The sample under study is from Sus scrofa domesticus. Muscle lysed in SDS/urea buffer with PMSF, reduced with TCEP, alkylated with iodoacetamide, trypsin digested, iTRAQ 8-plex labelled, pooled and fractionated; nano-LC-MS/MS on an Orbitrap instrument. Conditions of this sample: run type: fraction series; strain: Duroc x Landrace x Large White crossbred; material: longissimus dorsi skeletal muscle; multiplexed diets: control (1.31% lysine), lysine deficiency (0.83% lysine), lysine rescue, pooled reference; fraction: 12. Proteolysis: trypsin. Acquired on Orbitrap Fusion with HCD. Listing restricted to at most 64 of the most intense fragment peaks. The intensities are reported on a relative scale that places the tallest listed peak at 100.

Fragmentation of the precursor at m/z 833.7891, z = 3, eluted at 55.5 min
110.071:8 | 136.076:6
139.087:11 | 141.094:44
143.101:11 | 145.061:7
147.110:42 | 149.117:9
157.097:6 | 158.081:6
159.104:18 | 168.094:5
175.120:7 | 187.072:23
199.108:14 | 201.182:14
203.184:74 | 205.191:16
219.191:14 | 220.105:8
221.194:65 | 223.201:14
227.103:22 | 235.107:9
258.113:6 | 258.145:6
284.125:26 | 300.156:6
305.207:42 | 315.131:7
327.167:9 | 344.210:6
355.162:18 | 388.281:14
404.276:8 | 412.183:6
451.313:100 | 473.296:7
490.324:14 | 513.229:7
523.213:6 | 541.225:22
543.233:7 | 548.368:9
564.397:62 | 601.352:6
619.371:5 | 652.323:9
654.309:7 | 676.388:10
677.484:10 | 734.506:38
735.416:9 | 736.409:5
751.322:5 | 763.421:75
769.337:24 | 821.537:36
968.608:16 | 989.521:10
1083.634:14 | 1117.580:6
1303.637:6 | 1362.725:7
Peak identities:
m/z 451.313: y1
m/z 564.397: y2
m/z 677.484: y3
m/z 734.506: y4
m/z 821.537: y5
m/z 968.608: y6
m/z 1083.634: y7
m/z 145.061: b2
m/z 763.421: b5
m/z 989.521: b7
m/z 1117.580: b9
m/z 1303.637: b11
m/z 652.323: b11 2+
m/z 258.145: int(SGL)
m/z 284.125: int(PEG)
m/z 300.156: int(GEL)
m/z 315.131: int(EGAG)
m/z 355.162: int(PEGA)
m/z 412.183: int(PEGAG)
m/z 541.225: int(PEGAGE)
m/z 619.371: int(EGK(+304.21))
m/z 676.388: int(GEGK(+304.21))
Proposed peptide: SGEGK(+304.21)PEGAGELDFSGLLK(+304.21)
Certainty: 0.99
Mods: an iTRAQ 8-plex tag on K5 and an iTRAQ 8-plex tag on K19; Intensity explained: 43%; Bond coverage: 12 of 18; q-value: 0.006; Precursor neutral mass: 2498.345 Da; Residues the ladder does not order: S1-G2, E3-K5, P6-E7, G8-A9, G10-E11